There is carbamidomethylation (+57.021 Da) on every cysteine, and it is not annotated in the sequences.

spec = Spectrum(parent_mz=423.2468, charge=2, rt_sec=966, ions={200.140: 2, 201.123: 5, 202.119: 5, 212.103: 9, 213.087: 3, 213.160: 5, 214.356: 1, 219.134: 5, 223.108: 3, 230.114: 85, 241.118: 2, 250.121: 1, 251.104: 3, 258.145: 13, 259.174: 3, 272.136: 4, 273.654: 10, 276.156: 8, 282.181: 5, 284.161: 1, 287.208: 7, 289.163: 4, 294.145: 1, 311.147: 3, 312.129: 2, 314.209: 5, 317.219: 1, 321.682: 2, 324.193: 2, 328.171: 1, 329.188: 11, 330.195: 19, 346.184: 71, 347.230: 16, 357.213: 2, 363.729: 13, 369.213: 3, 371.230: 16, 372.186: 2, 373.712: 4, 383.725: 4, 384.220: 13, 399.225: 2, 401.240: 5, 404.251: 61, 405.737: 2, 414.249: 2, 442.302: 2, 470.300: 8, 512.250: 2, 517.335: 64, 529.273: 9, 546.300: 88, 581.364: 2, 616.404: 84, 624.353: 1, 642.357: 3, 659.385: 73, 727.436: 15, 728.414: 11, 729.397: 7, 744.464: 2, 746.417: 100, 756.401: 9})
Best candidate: VSLK[Lactyl]GNR
Est. probability: 0.75
Precursor neutral mass: 844.479 Da
Peak labels:
- 746.417: y6+
- 546.300: y4+
- 659.385: y5+
- 346.184: y3+
- 330.195: y5++
- 371.230: int. LK[Lactyl]G
- 258.145: int. K[Lactyl]G
- 273.654: y4++
- 529.273: y4-NH3+
- 729.397: y6-NH3+
- 201.123: int. SL
- 282.181: b3-H2O+
- 314.209: int. LK[Lactyl]
- 401.240: int. SLK[Lactyl]
- 289.163: y2+
- 373.712: y6++
- 272.136: y2-NH3+
- 642.357: y5-NH3+
- 321.682: y5-NH3++
- 372.186: int. K[Lactyl]GN
- 328.171: y3-H2O+

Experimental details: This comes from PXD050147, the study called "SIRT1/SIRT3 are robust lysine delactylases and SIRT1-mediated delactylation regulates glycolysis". In terms of species, the sample is from Homo sapiens. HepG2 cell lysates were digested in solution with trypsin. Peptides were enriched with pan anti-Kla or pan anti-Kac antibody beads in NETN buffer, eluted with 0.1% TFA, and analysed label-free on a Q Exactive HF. The protease used was trypsin. Acquisition: HCD on Q Exactive HF.